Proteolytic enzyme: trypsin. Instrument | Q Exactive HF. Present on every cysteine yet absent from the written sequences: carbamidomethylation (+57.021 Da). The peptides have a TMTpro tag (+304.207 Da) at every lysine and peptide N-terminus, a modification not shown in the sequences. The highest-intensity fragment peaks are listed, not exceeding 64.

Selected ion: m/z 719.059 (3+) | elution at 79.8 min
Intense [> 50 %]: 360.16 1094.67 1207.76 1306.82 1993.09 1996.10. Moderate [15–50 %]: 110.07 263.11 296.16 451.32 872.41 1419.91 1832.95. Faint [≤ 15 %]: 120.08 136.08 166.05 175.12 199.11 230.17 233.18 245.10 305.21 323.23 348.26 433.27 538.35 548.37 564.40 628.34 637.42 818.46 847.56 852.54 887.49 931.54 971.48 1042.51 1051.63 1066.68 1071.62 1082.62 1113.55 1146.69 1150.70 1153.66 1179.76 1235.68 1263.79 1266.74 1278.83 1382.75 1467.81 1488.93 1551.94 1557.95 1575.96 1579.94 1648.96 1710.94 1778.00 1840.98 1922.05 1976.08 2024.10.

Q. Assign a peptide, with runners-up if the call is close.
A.
#1 KDLEIVLCSEPPM[Oxidation], probability 99%

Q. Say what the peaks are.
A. 1306.82 b6 | 360.16 y3 | 1207.76 b5 | 1094.67 b4 | 263.11 y2 | 1419.91 b7 | 296.16 y3-CH4SO | 852.54 b2 | 199.11 y2-CH4SO | 1179.76 a5 | 1278.83 a6 | 1579.94 b8 | 305.21 whole tag | 166.05 y1 | 1648.96 b9-H2O | 1551.94 a8 | 1778.00 b10-H2O | 245.10 y2-H2O | 1066.68 a4

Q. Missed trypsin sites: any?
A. After K1; 1 in total.

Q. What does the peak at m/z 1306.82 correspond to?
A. You are looking at b6 at m/z 1306.82, which corresponds to the first 6 residues (KDLEIV), charge 1+.